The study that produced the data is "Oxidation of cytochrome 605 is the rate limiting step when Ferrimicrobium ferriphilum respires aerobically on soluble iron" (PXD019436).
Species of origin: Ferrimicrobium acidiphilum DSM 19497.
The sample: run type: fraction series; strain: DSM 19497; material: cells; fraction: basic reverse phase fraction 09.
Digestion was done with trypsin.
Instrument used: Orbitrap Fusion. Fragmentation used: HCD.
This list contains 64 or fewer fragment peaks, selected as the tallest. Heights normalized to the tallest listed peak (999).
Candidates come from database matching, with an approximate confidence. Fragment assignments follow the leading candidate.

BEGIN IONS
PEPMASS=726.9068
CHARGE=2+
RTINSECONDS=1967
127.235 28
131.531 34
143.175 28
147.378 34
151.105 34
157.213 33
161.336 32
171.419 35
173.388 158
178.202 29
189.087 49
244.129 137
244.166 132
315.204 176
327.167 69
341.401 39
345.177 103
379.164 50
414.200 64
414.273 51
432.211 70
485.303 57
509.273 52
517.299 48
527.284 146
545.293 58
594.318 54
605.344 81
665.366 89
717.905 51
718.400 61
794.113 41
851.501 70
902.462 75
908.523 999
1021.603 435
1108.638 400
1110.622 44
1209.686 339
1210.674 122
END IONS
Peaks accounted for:
mz,ion
908.523,y10
1021.603,y11
1108.638,y12
1209.686,y13
315.204,y3
527.284,b6-H2O
244.129,b3
244.166,y2
345.177,b4
605.344,y13 2+
432.211,b5
851.501,y9
327.167,b4-H2O
414.200,b5-H2O
718.400,p-NH3 2+
545.293,b6
485.303,y5
414.273,y4
717.905,p-H2O 2+
189.087,internal TS
517.299,a6
Call: SGVTSLGN(-17.03)GVLAVAPK
Estimated confidence: 70%
Could also be: none of these, 30%
Measured neutral mass: 1451.799 Da